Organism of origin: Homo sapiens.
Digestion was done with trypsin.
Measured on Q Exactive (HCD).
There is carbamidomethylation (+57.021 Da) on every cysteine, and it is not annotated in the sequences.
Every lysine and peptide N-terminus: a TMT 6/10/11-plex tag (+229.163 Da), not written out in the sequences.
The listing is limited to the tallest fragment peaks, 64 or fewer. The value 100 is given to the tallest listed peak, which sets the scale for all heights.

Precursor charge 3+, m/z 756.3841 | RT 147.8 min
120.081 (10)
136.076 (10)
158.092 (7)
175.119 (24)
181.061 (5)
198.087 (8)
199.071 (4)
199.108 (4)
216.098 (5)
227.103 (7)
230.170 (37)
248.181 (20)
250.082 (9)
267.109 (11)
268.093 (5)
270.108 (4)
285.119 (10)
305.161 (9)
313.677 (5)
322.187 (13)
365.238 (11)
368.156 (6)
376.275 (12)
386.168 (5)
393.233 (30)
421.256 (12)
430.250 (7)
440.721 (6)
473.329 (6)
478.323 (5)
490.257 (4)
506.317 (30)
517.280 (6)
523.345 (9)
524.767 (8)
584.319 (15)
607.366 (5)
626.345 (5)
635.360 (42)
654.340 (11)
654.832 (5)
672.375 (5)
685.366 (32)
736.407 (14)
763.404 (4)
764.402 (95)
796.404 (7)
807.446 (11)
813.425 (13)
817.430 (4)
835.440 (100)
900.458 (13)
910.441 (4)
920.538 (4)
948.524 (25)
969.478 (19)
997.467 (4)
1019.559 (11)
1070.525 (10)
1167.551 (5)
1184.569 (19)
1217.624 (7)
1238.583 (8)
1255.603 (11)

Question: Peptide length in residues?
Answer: Number of residues: 17.

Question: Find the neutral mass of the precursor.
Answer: Subtract 1.00728 from the m/z and multiply the result by 3: 2266.130 Da.

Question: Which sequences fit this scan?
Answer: YIEEALANM[+15.9949]SSQTYVFR - 90%

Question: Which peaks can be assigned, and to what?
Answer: 120.081 [imm(F)], 136.076 [imm(Y)], 158.092 [y(1)-NH3], 175.119 [y(1)], 198.087 [SQ-H2O internal], 216.098 [SQ internal], 230.170 [cleaved tag], 305.161 [y(2)-NH3], 322.187 [y(2)], 365.238 [a(1)], 393.233 [b(1)], 421.256 [y(3)], 478.323 [a(2)], 506.317 [b(2)], 584.319 [y(4)], 607.366 [a(3)], 635.360 [b(3)], 685.366 [y(5)], 736.407 [a(4)], 764.402 [b(4)], 796.404 [y(6)-NH3], 807.446 [a(5)], 813.425 [y(6)], 817.430 [b(5)-H2O], 835.440 [b(5)], 900.458 [y(7)], 948.524 [b(6)], 969.478 [y(8)-H2O], 1019.559 [b(7)], 1070.525 [y(9)-CH4SO], 1184.569 [y(10)-CH4SO], 1255.603 [y(11)-CH4SO]

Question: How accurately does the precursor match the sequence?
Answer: The m/z calculates to 756.3787, so the error is +7.1 ppm.